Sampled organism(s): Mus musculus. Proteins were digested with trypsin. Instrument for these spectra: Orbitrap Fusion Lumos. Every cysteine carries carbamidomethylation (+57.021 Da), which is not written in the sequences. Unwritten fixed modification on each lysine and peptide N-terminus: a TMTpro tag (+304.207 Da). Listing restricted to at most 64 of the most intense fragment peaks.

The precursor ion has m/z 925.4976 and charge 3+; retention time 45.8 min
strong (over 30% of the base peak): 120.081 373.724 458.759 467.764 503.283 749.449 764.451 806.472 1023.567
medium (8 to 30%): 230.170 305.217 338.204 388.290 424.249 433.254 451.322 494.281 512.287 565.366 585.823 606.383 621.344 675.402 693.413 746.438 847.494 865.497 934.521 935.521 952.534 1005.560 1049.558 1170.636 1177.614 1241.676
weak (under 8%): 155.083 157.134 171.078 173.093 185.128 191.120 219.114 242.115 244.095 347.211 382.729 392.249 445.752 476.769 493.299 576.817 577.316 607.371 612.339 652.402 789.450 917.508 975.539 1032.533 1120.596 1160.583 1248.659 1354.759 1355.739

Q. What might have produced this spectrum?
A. STLSATSAFAIATAGANEGPSNK - very likely

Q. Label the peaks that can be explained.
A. 451.32 = y1; 565.37 = y2; 652.40 = y3; 749.45 = y4; 806.47 = y5; 935.52 = y6; 1049.56 = y7; 1120.60 = y8; 1177.61 = y9; 1248.66 = y10; 392.25 = b1; 493.30 = b2; 606.38 = b3; 693.41 = b4; 764.45 = b5; 865.50 = b6; 952.53 = b7; 1023.57 = b8; 1170.64 = b9; 1241.68 = b10; 1354.76 = b11; 789.45 = y5-NH3; 917.51 = y6-H2O; 1032.53 = y7-NH3; 1160.58 = y9-NH3; 675.40 = b4-H2O; 746.44 = b5-H2O; 847.49 = b6-H2O; 934.52 = b7-H2O; 1005.56 = b8-H2O; 155.08 = internal-GP; 157.13 = internal-AI-CO; 173.09 = internal-AT; 185.13 = internal-AI; 191.12 = internal-AF-CO; 219.11 = internal-AF; 242.12 = internal-GPS; 244.10 = internal-NE; 120.08 = imm(F); 305.22 = intact tag